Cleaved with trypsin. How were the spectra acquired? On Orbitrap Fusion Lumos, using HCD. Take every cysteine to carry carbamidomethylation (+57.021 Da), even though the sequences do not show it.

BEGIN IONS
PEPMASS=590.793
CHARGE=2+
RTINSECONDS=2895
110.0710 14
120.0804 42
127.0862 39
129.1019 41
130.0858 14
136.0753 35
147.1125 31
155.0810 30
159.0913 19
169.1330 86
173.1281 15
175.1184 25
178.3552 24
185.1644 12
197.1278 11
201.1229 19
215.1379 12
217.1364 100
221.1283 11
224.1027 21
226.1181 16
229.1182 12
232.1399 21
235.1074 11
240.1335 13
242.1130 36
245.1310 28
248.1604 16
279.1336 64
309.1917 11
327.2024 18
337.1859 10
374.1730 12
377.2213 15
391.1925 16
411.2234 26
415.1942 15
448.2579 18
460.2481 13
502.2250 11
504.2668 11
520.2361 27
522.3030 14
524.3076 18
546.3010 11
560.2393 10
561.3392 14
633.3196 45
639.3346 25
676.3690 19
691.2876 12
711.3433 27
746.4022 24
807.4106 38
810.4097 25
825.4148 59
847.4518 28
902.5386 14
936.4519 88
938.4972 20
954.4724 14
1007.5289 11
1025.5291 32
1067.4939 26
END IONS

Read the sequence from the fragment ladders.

The precursor is at m/z 590.793, its charge is 2+, and its neutral mass is 1179.571 Da.

y-ion series, C-terminus onward, starting at 19.018 (water plus a proton):
y1 147.1125: +128.0947 = K
y3 377.2213: +230.1088 = a mass that would fit E + T, or M + V
y4 448.2579: +71.0366 = A
y5 561.3392: +113.0813 = L/I
y6 676.3690: +115.0298 = D
y7 807.4106: +131.0416 = M
y8 936.4519: +129.0413 = E
y9 1067.4939: +131.0420 = M
Whole peptide (MH+) minus the last y ion: 113.08 = L/I

The b-ion series, read from the N-terminus, with a start of 1.007 (one proton):
b2 245.1310: +244.1237 = a mass that would fit F + P, or L/I + M
b3 374.1730: +129.0420 = E

These singly charged ions give only part of the sequence: LMEMDLA<gap 230.1088>K. I and L are not distinguished.

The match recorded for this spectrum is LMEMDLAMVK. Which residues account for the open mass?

230.1088 Da is MV, whose residues add up to 230.109.
Peptide mass: 1179.570 Da (calculated).

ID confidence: 0.99
Labelled peaks: a2 = 217.1364, y8 = 936.4519, y1-H2O = 129.1019, y7 = 807.4106, y1 = 147.1125, b2 = 245.1310, y9 = 1067.4939, y6 = 676.3690, y4 = 448.2579, y3 = 377.2213, y5 = 561.3392, y1-NH3 = 130.0858, b3 = 374.1730
Likely co-fragmented peptide: GPSLWDIYTK, charge 2, m/z 590.31; its peaks: b2 = 155.0810, b3 = 242.1130, y2 = 248.1604, y3 = 411.2234, y4 = 524.3076, y5 = 639.3346, y6 = 825.4148, y7 = 938.4972, y8 = 1025.5291